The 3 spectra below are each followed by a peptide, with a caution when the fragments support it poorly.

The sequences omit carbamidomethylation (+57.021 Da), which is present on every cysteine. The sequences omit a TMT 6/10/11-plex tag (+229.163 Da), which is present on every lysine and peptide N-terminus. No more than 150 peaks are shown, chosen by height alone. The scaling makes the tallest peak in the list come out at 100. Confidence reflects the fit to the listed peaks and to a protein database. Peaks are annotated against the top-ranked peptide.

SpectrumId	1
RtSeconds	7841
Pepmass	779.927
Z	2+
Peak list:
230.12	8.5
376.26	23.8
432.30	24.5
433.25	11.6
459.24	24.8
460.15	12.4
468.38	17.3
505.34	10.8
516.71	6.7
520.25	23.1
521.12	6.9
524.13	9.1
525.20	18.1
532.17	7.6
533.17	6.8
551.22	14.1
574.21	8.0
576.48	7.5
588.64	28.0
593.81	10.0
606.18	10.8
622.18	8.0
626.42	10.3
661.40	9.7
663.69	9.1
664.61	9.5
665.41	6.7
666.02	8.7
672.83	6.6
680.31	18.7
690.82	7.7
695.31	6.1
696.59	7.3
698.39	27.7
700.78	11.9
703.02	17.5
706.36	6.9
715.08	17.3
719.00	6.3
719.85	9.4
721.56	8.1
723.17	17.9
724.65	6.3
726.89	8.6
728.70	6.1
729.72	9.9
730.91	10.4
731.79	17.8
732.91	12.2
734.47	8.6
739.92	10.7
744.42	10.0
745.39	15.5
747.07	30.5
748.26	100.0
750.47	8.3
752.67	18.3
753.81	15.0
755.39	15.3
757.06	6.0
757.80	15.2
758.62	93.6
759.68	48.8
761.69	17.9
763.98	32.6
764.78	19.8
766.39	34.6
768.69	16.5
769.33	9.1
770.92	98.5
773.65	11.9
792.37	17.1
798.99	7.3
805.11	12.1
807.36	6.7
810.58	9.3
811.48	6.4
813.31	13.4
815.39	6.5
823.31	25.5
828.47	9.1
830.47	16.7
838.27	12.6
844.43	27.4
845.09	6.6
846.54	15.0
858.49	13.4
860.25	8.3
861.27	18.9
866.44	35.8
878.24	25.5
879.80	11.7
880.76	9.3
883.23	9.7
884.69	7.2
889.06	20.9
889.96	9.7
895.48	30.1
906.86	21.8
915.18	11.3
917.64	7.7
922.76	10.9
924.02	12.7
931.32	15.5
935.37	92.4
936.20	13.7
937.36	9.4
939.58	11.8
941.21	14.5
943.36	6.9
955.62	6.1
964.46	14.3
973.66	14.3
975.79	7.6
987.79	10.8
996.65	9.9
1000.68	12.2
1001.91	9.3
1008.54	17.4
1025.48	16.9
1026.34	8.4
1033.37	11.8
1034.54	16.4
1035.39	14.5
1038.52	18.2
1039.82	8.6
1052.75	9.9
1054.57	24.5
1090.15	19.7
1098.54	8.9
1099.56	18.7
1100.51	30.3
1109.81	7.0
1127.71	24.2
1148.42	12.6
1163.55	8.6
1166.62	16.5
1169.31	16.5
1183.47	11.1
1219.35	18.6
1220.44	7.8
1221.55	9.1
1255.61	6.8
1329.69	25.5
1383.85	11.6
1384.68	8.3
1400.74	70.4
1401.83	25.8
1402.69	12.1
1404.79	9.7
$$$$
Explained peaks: 376.26 is y1, 432.30 is b2-H2O, 505.34 is y2, 551.22 is b3, 680.31 is b4-H2O, 698.39 is b4, 748.26 is y4, 770.92 is prec-H2O(2+), 1008.54 is y6, 1054.57 is b7, 1166.62 is y8, 1183.47 is b8
Match: YGTFINEEK (75%) / other (25%)

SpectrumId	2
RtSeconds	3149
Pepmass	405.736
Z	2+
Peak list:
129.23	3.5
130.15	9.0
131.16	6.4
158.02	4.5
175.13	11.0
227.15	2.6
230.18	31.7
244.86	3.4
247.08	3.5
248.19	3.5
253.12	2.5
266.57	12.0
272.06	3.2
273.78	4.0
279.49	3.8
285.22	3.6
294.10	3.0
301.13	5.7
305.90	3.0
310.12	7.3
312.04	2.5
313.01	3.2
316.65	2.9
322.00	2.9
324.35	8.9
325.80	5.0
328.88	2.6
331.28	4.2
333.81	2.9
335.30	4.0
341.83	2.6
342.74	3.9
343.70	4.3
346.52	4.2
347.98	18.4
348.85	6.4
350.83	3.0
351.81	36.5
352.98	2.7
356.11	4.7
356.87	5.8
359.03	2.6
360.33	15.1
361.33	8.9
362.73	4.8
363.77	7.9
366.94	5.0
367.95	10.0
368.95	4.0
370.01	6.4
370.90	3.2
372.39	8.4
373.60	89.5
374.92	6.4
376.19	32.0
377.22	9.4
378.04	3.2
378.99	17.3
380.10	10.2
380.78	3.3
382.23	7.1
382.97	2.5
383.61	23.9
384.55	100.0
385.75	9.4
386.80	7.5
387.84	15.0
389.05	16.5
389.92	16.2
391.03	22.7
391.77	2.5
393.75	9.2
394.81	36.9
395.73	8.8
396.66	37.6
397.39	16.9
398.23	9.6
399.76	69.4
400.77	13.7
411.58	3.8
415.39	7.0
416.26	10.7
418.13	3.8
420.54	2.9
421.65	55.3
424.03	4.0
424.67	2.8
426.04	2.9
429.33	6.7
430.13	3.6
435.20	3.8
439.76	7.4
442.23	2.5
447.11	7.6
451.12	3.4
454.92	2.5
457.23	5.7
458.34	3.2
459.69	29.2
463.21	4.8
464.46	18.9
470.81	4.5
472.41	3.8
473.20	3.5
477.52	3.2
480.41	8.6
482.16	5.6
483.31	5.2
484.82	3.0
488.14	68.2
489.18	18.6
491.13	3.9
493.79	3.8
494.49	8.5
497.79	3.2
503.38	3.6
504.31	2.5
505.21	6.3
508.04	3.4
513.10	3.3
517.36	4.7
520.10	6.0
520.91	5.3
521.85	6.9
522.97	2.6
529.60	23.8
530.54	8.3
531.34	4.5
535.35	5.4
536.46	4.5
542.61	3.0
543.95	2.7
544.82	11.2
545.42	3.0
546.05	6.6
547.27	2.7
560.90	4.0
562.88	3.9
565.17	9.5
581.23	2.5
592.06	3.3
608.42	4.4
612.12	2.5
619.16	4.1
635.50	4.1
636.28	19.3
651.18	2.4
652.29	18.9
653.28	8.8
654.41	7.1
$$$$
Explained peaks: no ion series assigned
Match: unassigned

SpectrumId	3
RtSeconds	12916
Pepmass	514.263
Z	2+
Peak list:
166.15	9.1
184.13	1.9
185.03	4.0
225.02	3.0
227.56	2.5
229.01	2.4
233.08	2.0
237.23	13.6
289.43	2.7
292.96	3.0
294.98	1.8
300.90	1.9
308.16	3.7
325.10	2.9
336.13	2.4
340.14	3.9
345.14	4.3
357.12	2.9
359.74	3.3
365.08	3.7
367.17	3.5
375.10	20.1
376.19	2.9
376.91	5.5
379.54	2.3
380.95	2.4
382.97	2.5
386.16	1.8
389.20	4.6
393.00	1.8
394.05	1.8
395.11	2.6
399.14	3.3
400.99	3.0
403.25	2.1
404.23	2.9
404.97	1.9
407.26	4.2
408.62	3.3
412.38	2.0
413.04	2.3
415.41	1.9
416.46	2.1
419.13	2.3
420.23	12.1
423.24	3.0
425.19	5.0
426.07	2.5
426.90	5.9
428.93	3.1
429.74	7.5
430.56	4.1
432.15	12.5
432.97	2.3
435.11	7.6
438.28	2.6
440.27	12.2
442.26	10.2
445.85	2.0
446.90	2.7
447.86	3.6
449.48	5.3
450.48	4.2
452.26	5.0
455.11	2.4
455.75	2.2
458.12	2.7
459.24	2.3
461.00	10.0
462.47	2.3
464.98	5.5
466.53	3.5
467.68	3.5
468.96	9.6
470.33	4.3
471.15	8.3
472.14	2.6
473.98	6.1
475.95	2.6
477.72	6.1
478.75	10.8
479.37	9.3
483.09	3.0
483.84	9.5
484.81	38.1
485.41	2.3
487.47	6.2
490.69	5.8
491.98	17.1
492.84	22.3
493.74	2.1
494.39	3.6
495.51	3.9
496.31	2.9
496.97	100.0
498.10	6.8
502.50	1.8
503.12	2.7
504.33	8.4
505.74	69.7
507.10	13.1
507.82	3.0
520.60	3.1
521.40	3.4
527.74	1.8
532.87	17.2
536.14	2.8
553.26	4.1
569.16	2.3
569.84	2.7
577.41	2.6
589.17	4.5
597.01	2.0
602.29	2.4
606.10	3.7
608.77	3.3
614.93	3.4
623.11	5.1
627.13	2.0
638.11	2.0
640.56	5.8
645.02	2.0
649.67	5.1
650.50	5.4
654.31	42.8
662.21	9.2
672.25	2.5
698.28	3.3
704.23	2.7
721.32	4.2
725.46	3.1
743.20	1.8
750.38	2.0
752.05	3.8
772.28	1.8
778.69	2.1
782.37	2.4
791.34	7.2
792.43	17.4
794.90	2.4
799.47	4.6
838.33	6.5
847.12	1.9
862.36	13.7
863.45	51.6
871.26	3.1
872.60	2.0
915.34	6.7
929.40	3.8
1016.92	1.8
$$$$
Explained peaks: no ion series assigned
Match: none found

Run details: Derived from Rattus norvegicus. The proteins were cleaved with trypsin. Fragment spectra were generated by CID and measured on Orbitrap Fusion Lumos. The fragment scans are low resolution (about ±0.5 m/z).